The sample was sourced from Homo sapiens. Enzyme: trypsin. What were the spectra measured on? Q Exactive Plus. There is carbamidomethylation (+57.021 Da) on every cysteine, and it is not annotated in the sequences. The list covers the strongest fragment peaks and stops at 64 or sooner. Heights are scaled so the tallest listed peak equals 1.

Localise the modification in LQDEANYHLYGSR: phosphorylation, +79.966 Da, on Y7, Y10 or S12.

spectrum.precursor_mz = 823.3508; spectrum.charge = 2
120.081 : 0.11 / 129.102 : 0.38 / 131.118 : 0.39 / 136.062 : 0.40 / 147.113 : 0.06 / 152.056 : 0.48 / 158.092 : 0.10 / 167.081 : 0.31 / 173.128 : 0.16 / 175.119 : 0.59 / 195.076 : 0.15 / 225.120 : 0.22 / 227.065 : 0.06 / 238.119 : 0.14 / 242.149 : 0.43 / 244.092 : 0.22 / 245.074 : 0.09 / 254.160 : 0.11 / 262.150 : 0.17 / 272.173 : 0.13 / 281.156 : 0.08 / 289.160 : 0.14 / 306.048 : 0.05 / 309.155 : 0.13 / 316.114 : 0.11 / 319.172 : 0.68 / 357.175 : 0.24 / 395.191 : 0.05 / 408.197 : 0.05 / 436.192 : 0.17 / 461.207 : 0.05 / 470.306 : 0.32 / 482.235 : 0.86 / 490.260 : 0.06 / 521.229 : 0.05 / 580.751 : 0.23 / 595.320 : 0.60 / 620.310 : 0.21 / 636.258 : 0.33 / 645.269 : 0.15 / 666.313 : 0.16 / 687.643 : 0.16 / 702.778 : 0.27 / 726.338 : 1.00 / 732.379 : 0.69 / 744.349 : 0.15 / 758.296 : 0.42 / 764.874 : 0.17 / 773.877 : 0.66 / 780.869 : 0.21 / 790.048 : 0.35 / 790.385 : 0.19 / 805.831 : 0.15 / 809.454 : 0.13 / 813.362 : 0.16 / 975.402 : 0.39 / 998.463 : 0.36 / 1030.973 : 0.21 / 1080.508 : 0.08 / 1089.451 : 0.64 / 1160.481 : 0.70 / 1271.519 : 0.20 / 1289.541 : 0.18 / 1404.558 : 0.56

A fit to y4 at 482.235, y5 at 595.320 and y6 at 732.379 is obtained with Y7 and not with Y10. Modification at Y7 explains y3 at 319.172, y4 at 482.235 and y6 at 732.379; modification at S12 does not. Answer: Y7 (LQDEANY[Phospho]HLYGSR).

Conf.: confident, 99%
Fragment assignments:
  158.092 y1-NH3
  175.119 y1
  225.120 b2-NH3
  242.149 b2
  244.092 internal QD
  262.150 y2
  316.114 internal DEA
  319.172 y3
  357.175 b3
  482.235 y4
  580.751 y9²⁺
  595.320 y5
  636.258 y10-H2O²⁺
  645.269 y10²⁺
  702.778 y11²⁺
  732.379 y6
  758.296 y12-NH3²⁺
  975.402 y7
  1089.451 y8
  1160.481 y9
  1271.519 y10-H2O
  1289.541 y10
  1404.558 y11